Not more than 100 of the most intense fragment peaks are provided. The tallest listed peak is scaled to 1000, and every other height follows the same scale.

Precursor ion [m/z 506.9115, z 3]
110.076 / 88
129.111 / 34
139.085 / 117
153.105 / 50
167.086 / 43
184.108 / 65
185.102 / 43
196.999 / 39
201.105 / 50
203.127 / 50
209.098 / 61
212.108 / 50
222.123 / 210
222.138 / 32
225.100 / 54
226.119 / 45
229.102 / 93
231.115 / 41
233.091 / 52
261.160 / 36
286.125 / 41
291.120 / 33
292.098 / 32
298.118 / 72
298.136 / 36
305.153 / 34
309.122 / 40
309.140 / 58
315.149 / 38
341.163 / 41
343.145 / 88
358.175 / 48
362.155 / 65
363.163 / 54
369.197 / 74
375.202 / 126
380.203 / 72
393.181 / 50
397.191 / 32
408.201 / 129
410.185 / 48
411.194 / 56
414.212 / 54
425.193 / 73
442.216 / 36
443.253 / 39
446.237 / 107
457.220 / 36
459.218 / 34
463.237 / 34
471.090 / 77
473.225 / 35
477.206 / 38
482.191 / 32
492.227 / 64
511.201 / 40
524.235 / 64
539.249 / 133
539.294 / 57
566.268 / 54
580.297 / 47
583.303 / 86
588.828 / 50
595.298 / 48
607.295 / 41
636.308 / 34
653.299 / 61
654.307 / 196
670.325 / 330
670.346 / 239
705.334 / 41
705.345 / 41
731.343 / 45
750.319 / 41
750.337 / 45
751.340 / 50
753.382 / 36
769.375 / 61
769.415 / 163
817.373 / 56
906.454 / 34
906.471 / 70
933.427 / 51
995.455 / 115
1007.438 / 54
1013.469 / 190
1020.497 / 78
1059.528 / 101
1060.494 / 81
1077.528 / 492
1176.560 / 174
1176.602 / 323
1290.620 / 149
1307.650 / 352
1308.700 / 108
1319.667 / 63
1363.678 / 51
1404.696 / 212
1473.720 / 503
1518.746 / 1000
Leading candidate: [Carbamidomethyl]-GPMVGNHVSHANNK (0.70)
Explained peaks:
184.108: a2
212.108: b2
261.160: y2
315.149: a3
343.145: b3
358.175: y3-NH3
375.202: y3
408.201: internal-VGNH
410.185: internal-SHAN
442.216: b4
446.237: y4
566.268: y5-NH3
580.297: y11-NH3²⁺
583.303: y5
653.299: y6-NH3
654.307: y12²⁺
670.325: y6
750.337: b7
769.415: y7
906.454: y8
1020.497: y9
1059.528: y10-H2O
1060.494: y10-NH3
1077.528: y10
1176.602: y11
1290.620: y12-NH3
1307.650: y12
1404.696: y13
1518.746: parent

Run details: Bacterial cell lysates digested with trypsin, with phosphopeptide analysis; LC-MS/MS on Q Exactive and TripleTOF 5600 instruments. Sample details: organism: Helicobacter pylori. Enzyme used for proteolysis: trypsin.